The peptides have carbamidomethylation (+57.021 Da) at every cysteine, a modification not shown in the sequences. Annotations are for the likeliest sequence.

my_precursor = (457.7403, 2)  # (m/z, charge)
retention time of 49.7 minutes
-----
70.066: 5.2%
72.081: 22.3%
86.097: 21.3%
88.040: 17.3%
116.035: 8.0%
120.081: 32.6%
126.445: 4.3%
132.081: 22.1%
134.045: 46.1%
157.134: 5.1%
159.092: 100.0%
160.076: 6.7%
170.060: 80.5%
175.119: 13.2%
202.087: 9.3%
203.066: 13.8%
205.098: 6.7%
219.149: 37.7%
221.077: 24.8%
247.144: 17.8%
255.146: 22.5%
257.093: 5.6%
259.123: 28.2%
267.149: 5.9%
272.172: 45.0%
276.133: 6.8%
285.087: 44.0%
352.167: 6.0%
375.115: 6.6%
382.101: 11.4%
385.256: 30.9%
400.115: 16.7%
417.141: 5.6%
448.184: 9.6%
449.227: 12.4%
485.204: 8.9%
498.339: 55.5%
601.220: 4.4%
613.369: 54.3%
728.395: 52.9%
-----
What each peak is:
175.119 → y1 +R
272.172 → y2 +P
613.369 → y5 +LEV
728.395 → y6 +D
255.146 → y2-17
449.227 → p-17^2+
70.066 → imm. P
72.081 → imm. V
86.097 → imm. L/I
88.040 → imm. D
159.092 → imm. W
Ranked matches:
- WDLEVPR (strong, 95%)
Modifications: none
Molecular formula: C42H63N11O12
Error: +0.3 ppm
Explained intensity: 39%
Species: Sordaria macrospora

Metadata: Sample species: Sordaria macrospora. The sample: strain: R19027 (wild type); genotype: wild type; genome: PRJNA391581; material: mycelium; time: 7 days; medium: BMM liquid medium; method: trypsin digestion, pH 8. Proteins were subjected to digestion with trypsin.